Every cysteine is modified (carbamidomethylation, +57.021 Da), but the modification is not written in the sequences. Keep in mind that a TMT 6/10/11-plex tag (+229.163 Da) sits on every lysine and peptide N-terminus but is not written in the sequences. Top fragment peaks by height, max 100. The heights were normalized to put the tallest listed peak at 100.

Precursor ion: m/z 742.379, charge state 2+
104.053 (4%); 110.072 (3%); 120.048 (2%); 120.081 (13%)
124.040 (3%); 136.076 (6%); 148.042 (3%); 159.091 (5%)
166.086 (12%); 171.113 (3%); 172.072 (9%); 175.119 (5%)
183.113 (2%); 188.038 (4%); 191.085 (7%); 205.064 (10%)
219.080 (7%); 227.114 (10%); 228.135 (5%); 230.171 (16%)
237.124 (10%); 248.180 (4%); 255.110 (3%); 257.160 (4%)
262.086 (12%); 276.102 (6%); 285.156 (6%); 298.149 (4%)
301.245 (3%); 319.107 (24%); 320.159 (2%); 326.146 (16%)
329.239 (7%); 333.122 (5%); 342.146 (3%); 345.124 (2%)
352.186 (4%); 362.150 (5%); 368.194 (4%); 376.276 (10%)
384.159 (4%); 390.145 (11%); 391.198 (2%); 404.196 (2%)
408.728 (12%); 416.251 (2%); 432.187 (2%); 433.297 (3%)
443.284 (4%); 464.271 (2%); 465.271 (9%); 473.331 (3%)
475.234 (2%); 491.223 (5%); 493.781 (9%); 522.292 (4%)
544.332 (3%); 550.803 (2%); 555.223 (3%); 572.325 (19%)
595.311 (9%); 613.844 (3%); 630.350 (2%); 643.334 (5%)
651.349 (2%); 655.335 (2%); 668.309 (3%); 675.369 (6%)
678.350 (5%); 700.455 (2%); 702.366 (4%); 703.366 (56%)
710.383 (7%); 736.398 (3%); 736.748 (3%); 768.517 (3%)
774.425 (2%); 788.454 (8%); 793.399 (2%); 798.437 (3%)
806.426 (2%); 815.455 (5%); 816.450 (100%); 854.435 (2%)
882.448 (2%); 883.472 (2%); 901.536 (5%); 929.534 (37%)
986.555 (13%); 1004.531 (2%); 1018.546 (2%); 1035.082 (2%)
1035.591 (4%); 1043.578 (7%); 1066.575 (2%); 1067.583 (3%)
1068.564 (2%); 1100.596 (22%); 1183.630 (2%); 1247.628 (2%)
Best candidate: VNEMIIGGGM(ox)AF, probability 99%
Modifications: oxidation on M10
Elemental formula: C62[13C]4H107N14[15N]O19S2
Calculated mass: 1482.7414 Da
Share of listed intensity explained: 66%
Bond coverage: 11 of 11
Protein match: Phosphoglycerate kinase 1 (Pgk1, P16617)
Taxon: Rattus norvegicus
Precursor neutral mass: 1482.743 Da
Peptide ends: one end was not made by the enzyme
Residues whose order the peaks leave open: none
Assigned peaks:
816.450: b5
703.366: b4
929.534: b6
319.107: int. GGGM(ox)
1100.596: b9
572.325: b3
230.171: intact tag
986.555: b7
120.081: Imm-F
166.086: y1
262.086: int. GGM(ox)
237.124: y2
205.064: int. GM(ox)
172.072: int. GGG
788.454: a5
1043.578: b8
191.085: int. M(ox)A-CO
329.239: b1
219.080: int. M(ox)A
710.383: p-CH4SO^2+
285.156: int. IGGG
675.369: a4
276.102: int. GM(ox)A
491.223: y6-CH4SO
228.135: int. IGG
333.122: int. GGM(ox)A
901.536: a6
384.159: y3
443.284: b2
104.053: Imm-M
798.437: b5-H2O
555.223: y6
668.309: y7
171.113: int. IG
544.332: a3
301.245: a1
1247.628: b10
1183.630: b10-CH4SO
320.159: y3-CH4SO

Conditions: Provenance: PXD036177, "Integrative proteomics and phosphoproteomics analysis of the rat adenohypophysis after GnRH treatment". Source organism: Rattus norvegicus. The study asks how gonadotropin-releasing hormone (GnRH) stimulation changes protein abundance and protein phosphorylation in the rat adenohypophysis, in relation to FSH synthesis and secretion. Male rats received a GnRH analog (gonadorelin) or served as negative controls, three pooled replicates per group. Samples were TMT-labelled, combined, fractionated by high-pH HPLC and analysed for the proteome and an IMAC-enriched phosphoproteome. Digested with trypsin. Instrument used: Q Exactive HF. Fragmentation used: HCD.